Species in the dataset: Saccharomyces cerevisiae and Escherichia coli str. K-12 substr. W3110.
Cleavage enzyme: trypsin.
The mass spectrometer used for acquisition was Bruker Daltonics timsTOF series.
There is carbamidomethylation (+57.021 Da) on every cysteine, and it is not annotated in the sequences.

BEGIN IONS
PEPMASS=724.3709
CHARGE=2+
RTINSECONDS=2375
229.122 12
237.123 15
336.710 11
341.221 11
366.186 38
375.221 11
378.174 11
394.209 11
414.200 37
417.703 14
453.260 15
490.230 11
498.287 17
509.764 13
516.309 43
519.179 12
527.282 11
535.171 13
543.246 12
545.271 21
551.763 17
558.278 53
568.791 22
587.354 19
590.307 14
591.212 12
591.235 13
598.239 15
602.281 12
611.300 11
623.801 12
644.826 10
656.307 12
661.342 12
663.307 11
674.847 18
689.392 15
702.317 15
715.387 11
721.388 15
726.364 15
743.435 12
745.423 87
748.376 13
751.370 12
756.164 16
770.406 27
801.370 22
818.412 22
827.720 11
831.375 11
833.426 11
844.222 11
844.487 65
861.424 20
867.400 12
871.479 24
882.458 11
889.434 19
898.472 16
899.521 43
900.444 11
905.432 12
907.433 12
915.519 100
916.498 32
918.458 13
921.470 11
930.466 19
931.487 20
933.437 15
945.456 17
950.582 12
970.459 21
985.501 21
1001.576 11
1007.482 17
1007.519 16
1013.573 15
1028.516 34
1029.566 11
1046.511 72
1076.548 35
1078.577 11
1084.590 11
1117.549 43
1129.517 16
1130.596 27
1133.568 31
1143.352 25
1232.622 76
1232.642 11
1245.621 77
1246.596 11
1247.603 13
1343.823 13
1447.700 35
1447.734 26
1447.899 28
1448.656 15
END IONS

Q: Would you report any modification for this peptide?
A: No, there is none to report.

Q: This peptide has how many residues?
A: 13 residues.

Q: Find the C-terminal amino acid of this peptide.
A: A = alanine.

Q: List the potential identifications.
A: LDANLKDFEAQLA [confident]

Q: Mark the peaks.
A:
b2 229.122
b4 414.200
b5 527.282
b7 770.406
b8-NH3 900.444
y8 921.470
b9-H2O 1028.516
b9 1046.511
b10 1117.549
y10-H2O 1130.596
b11 1245.621

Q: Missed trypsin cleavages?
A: Yes; the enzyme missed 1, after K6.

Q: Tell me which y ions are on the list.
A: y8.